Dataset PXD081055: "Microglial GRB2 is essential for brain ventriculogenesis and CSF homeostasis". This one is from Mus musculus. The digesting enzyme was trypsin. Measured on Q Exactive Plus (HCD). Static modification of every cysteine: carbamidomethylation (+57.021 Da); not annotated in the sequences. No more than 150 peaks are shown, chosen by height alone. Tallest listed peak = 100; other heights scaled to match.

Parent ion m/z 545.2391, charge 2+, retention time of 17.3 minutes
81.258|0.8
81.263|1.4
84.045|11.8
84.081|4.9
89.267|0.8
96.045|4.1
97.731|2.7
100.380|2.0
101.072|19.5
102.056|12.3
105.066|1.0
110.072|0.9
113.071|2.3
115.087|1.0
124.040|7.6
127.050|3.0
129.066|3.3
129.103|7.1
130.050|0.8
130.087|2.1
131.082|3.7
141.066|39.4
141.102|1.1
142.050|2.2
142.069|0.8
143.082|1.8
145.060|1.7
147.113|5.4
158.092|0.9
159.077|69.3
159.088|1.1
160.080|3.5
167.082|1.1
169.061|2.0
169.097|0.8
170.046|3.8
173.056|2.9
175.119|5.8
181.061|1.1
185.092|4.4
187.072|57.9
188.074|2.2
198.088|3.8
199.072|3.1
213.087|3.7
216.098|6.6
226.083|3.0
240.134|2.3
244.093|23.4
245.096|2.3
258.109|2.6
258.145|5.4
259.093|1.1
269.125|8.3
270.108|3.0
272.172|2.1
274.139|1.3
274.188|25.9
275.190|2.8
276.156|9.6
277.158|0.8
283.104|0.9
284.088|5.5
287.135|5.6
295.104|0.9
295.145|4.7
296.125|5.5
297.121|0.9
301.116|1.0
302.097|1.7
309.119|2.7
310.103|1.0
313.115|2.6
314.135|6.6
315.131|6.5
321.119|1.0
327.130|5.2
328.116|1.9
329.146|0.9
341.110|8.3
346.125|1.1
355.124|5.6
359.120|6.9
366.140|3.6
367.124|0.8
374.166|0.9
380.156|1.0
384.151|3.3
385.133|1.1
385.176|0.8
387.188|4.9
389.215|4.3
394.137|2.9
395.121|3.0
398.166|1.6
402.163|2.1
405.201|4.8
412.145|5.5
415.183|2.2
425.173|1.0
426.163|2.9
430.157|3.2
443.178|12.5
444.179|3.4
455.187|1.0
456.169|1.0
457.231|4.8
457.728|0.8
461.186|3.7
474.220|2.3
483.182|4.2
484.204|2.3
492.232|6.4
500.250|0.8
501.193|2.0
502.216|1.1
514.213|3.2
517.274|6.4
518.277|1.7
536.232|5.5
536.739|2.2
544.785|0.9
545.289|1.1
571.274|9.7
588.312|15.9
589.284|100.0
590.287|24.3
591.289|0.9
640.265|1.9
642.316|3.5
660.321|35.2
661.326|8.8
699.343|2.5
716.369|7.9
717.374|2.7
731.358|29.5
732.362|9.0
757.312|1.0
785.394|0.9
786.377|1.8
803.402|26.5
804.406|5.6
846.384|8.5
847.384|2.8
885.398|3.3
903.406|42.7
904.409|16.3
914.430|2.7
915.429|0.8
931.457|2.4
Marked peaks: y1 +K at 147.113; y2 +E at 276.156; y3 +E at 405.201; y4 +S at 492.232; y5 +P at 589.284; y5++ at 295.145; y6 +A at 660.321; y7 +A at 731.358; y8 +D at 846.384; y9 +G at 903.406; b2 +GE at 187.072; b3 +G at 244.093; b4 +D at 359.120; b5 +A at 430.157; b6 +A at 501.193; y1-H2O at 129.103; y1-NH3 at 130.087; y2-H2O at 258.145; y3-H2O at 387.188; y4-H2O at 474.220; y5-H2O at 571.274; y6-H2O at 642.316; y8-NH3++ at 415.183; y9-H2O at 885.398; b2-H2O at 169.061; b3-H2O at 226.083; b4-H2O at 341.110; b5-H2O at 412.145; b6-H2O at 483.182; a2 at 159.077; a3 at 216.098; a5 at 402.163; p-H2O++ at 536.232; int AA-CO at 115.087; int AP-CO at 141.102; int AA at 143.082; int GD-CO at 145.060; int PS-H2O at 167.082; int AP at 169.097; int GD at 173.056; int PS at 185.092; int AAP at 240.134; int DAA at 258.109; int EE at 259.093; int EGD-H2O at 284.088; int PSE-H2O at 296.125; int EGD at 302.097; int PSE at 314.135; int GDAA at 315.131; int SEE-H2O at 328.116; int SEE at 346.125; int PSEE at 443.178; E-H2O immonium at 84.045; K-NH3 immonium at 84.081; E immonium at 102.056; a2 13C at 160.080; b2 13C at 188.074; b3 13C at 245.096; y2 13C at 277.158; int PSEE 13C at 444.179; y5 13C at 590.287; y5 13C2 at 591.289; y6 13C at 661.326; y7 13C at 732.362; y8 13C at 847.384; y9 13C at 904.409
First choice: GEGDAAPSEEK
Estimated confidence: firm
Calculated monoisotopic mass: 1088.4622 Da
Backbone bonds with an ion: 9 of 10
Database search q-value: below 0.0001
Organism: Mus musculus
Precursor neutral mass: 1088.464 Da
Residues the ladder does not order: G1-E2